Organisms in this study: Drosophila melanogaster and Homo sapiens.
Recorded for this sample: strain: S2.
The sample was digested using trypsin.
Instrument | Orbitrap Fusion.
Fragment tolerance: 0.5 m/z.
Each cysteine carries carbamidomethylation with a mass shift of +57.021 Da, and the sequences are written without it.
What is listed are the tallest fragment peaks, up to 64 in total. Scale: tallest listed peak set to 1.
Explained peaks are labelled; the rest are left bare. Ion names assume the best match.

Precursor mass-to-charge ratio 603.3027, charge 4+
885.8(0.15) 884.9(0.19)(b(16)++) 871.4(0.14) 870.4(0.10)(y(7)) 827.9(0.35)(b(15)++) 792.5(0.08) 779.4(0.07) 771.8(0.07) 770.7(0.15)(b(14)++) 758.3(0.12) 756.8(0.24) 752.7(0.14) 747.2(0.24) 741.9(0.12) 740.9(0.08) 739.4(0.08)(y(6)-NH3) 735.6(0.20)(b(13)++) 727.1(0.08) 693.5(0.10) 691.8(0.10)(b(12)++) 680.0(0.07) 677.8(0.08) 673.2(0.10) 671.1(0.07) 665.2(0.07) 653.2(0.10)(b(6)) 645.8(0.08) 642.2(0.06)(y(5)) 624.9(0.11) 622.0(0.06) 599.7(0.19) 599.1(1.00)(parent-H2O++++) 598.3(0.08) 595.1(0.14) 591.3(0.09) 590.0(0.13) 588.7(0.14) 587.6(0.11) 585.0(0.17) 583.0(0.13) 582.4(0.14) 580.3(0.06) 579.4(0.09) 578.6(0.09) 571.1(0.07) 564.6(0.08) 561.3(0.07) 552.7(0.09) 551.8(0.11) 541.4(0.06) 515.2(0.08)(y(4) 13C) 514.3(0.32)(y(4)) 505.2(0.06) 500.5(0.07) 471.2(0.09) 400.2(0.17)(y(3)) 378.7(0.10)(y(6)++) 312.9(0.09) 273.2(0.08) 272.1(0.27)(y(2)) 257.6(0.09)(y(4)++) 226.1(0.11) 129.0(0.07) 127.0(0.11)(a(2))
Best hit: GPMRPNQGYRPQSANNQNKPR
Estimated probability: 0.99
Mods: none
Formula: C99H160N38O31S
Theoretical neutral mass: 2409.1832 Da
Share of listed intensity explained: 41%
Bond coverage: 9 of 20
Protein: Trailer hitch, isoform H (tral, M9PF20)
Taxon: Drosophila melanogaster
Stretches of unproven order: G1-N6, Q7-Q12, P20-R21